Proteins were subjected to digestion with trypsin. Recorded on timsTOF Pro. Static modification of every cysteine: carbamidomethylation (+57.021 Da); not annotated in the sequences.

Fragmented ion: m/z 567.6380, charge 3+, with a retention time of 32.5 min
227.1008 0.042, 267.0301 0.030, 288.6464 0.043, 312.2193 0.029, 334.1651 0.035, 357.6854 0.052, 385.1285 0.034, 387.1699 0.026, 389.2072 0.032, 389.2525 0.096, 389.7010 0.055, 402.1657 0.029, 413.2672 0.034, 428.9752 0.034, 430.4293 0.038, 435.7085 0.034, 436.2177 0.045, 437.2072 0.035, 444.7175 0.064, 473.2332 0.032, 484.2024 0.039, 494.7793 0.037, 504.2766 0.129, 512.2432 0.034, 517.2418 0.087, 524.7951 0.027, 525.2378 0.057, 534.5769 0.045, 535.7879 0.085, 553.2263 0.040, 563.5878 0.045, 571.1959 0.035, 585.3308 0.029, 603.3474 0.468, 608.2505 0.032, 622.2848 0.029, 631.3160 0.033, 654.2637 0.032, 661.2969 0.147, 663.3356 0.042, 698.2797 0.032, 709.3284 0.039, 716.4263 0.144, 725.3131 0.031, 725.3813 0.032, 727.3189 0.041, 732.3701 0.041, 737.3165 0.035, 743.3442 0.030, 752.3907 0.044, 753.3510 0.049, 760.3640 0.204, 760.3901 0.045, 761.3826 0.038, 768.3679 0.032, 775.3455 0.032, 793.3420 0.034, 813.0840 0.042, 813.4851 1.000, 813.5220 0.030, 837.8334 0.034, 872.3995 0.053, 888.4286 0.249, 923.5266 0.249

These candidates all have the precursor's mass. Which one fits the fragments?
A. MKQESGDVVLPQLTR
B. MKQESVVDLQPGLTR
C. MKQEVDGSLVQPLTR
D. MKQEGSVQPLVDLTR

D, peptide MKQEGSVQPLVDLTR. Matching b and y ions: 3 for A, 2 for B, 2 for C and 10 for D.

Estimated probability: 99%
Annotated peaks: 813.4851 is y7; 603.3474 is y5; 888.4286 is b8; 923.5266 is y8-H2O; 760.3640 is b7; 661.2969 is b6; 716.4263 is y6; 504.2766 is y4; 389.2525 is y3; 517.2418 is b4; 444.7175 is b8^2; 732.3701 is a7; 435.7085 is b8-H2O^2; 743.3442 is b7-NH3; 585.3308 is y5-H2O